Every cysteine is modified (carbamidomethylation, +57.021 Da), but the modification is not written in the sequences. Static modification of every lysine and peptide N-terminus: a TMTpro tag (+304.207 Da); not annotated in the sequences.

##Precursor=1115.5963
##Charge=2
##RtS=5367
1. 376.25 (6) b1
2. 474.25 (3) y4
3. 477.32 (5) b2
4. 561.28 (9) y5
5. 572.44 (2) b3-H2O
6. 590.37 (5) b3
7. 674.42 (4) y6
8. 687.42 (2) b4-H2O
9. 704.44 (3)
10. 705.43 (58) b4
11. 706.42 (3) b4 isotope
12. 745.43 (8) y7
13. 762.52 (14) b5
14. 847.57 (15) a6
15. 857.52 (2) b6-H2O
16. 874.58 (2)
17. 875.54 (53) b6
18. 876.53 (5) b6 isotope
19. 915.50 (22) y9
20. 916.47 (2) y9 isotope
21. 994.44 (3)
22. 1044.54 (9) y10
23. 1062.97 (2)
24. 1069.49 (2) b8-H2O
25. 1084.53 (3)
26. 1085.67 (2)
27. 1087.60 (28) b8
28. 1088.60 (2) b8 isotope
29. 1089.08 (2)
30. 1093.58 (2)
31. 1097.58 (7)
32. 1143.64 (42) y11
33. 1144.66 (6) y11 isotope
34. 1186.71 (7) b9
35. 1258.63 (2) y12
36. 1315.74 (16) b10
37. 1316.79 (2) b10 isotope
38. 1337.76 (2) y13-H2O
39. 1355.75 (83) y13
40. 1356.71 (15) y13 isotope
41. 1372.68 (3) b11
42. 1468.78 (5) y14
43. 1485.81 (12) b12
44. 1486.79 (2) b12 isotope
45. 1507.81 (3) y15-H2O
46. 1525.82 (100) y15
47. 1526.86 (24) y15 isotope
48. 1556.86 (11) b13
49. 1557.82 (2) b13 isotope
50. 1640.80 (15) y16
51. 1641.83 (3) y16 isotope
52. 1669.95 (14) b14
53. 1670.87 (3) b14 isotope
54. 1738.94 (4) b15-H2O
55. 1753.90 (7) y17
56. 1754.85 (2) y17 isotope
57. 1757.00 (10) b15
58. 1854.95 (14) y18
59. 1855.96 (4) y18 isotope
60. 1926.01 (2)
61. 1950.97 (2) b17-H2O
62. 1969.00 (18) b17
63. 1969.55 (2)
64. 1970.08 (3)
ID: ATLDGLPDVEGLALSPDSR
Est. probability: 0.99
Precursor mass error: -1.5 ppm
Explained intensity: 96%
Bonds covered: 16 of 18
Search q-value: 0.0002
From protein: Ig-like domain repeat protein (KY5_3740, A0A291QB17)
Order not shown by the fragments: P16-D17, S18-R19

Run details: Biological source: Streptomyces formicae. The sample: material: whole-cell biomass; medium: SFM agar; time: 5 days growth. Proteins were digested with trypsin. The measurements used Orbitrap Eclipse as the mass spectrometer and CID for fragmentation. Fragment masses are of low resolution, good to about 0.5 m/z.